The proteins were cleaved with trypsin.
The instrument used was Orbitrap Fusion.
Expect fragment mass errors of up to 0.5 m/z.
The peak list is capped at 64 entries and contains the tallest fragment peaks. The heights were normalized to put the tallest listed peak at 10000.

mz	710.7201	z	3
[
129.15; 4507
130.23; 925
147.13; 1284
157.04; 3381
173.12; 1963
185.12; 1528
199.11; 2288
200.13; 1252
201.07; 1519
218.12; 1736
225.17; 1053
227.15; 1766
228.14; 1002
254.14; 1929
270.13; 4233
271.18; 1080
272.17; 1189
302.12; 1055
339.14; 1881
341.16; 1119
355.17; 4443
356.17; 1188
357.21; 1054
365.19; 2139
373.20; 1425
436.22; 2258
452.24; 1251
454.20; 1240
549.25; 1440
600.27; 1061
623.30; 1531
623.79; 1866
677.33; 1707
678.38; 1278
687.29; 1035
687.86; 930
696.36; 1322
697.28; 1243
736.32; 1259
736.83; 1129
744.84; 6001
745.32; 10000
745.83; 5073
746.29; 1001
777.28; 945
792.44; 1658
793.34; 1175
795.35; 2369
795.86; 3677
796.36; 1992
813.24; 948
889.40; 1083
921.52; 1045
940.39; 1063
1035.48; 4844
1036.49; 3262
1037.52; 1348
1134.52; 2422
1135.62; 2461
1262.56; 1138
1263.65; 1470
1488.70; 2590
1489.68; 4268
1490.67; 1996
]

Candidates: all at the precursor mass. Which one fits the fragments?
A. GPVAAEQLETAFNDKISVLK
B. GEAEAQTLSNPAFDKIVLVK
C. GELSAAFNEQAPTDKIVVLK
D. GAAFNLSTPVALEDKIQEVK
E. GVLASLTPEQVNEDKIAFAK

E, i.e. GVLASLTPEQVNEDKIAFAK.

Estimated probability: 0.99
Fragment annotation: a2 or y1-18 (129.15) | y1 (147.13) | b2 (157.04) | y2-17 (201.07) | y2 (218.12) | b3 (270.13) | y6^2+ (339.14) | b4 (341.16) | y3 (365.19) | y4 (436.22) | y5 (549.25) | y6 (677.33) | y12-18^2+ (687.29) | y12^2+ (696.36) | y13^2+ (745.32) | y7 (792.44) | y14^2+ (795.86) | y8 (921.52) | y9 (1035.48) | y9 isotope (1036.49) | y10 (1134.52) | y11 (1262.56) | y13 (1488.70)